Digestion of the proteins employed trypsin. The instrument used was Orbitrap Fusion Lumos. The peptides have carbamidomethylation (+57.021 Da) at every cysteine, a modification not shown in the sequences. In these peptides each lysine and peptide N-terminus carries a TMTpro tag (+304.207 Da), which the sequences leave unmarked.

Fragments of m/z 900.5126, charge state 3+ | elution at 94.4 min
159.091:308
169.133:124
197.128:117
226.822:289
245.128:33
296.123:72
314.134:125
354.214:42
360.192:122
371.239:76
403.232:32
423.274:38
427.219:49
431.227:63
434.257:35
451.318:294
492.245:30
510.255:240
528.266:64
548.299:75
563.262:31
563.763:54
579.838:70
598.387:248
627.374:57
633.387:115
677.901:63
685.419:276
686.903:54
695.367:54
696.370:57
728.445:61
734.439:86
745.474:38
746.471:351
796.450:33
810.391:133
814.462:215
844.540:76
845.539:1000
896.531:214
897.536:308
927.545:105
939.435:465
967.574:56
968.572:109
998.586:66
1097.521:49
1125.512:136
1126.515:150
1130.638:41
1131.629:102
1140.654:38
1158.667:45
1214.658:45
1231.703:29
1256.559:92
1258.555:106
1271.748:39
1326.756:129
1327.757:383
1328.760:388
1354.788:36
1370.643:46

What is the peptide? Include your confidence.
#1 NTLIVPDTLTLSEALESFK (confidence 99%)

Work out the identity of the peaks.
- 296.123: int PDT-18
- 314.134: int PDT
- 427.219: int PDTL
- 451.318: y1
- 528.266: int PDTLT
- 598.387: y2
- 633.387: b3
- 685.419: y3
- 746.471: b4
- 796.450: y4-18
- 814.462: y4
- 845.539: b5
- 927.545: y5
- 998.586: y6
- 1140.654: b8-18
- 1158.667: b8
- 1214.658: y8
- 1271.748: b9
- 1354.788: b10-18
Looks chimeric with: ENFDEWMIPVYAPAPFIPVR, 3+, precursor 899.13. Ions: y3 371.239, b2 548.299, b3 695.367, y6 728.445, b4 810.391, y8 896.531, b5 939.435, y9 967.574, b6 1125.512, y10 1130.638, b7 1256.559, y12 1326.756